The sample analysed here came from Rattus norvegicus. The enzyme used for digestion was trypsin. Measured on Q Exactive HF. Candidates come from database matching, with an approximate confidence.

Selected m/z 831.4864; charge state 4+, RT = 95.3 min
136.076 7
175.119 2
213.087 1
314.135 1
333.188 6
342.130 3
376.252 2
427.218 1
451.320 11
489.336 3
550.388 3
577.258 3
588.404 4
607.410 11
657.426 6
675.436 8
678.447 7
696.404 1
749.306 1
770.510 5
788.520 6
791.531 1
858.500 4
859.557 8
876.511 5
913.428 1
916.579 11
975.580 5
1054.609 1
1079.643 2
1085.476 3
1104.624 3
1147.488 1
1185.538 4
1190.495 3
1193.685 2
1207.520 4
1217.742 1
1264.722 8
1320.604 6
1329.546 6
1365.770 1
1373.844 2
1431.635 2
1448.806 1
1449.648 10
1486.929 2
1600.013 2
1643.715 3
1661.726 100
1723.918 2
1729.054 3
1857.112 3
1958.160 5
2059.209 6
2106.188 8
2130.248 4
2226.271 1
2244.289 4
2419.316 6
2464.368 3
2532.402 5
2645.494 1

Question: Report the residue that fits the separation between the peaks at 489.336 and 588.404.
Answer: The two peaks differ by 99.068; this matches valine (V), residue mass 99.068.

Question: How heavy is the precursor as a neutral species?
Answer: A neutral mass of 3321.916 Da follows from (m/z − 1.00728) × 4.

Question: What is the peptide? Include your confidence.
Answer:
* [+304.2071]-AIVSLAGYNATTQEILRPSELLAGVK[+304.2071], 99%

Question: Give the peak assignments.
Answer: 136.076 imm. Y, 314.135 int PSE, 376.252 b1+, 427.218 int PSEL, 451.320 y1+, 489.336 b2+, 550.388 y2+, 588.404 b3+, 607.410 y3+, 657.426 b4-H2O+, 675.436 b4+, 678.447 y4+, 770.510 b5-H2O+, 788.520 b5+, 791.531 y5+, 859.557 b6+, 916.579 b7+, 1079.643 b8+, 1193.685 b9+, 1217.742 y9+, 1264.722 b10+, 1365.770 b11+, 1373.844 y10+, 1448.806 b12-H2O+, 1486.929 y11+, 1600.013 y12+, 1723.918 b14+, 1729.054 y13+, 1857.112 y14+, 1958.160 y15+, 2059.209 y16+, 2106.188 b17+, 2130.248 y17+, 2226.271 y18-H2O+, 2244.289 y18+, 2419.316 b20+, 2464.368 y20+, 2532.402 b21+, 2645.494 b22+

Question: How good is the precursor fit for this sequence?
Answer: We calculate m/z 831.4862, so the error is +0.2 ppm.

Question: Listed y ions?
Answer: y1, y2, y3, y4, y5, y9, y10, y11, y12, y13, y14, y15, y16, y17, y18 and y20.

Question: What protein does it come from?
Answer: NCK associated protein 1 like (Nckap1l, A0ABK0L3V1), residues 720 to 745.